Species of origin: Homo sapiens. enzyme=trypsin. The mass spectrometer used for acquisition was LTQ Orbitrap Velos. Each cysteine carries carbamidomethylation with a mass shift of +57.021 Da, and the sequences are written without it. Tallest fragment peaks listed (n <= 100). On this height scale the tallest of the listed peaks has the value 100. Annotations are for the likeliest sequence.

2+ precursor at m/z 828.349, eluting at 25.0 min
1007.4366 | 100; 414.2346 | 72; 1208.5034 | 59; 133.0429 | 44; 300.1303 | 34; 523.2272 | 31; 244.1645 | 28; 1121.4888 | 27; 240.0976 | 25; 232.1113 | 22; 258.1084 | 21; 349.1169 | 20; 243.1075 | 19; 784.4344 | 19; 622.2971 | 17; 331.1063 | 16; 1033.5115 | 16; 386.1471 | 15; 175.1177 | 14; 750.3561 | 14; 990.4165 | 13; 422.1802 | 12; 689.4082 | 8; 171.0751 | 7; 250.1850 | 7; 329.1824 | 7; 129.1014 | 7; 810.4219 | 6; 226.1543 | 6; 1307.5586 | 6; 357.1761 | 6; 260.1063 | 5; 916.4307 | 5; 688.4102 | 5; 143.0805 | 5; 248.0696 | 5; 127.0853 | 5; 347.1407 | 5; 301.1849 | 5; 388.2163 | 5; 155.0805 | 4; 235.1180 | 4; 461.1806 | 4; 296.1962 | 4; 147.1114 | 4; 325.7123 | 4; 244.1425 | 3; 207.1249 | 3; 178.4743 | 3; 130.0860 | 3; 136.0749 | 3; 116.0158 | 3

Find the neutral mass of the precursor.
First m/z − 1.00728, then × 2: 1654.683 Da.

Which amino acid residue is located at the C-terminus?
R, arginine.

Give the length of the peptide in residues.
14 residues.

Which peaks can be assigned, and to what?
175.1177  y1
422.1802  y3
523.2272  y4
622.2971  y5
750.3561  y6
1007.4366  y8
1121.4888  y9
1208.5034  y10
1307.5586  y11
349.1169  b3
244.1425  y2-H2O
990.4165  y8-NH3
171.0751  b2-H2O
331.1063  b3-H2O
232.1113  internal CV-CO
248.0696  internal SC
260.1063  internal CV
329.1824  internal QVT
386.1471  internal PCQ
461.1806  internal CVSN
133.0429  immonium C(cam)

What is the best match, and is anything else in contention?
TSCVSNPCQVTCSR
Reliability: secure, 99%
Other candidates: -

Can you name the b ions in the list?
b3.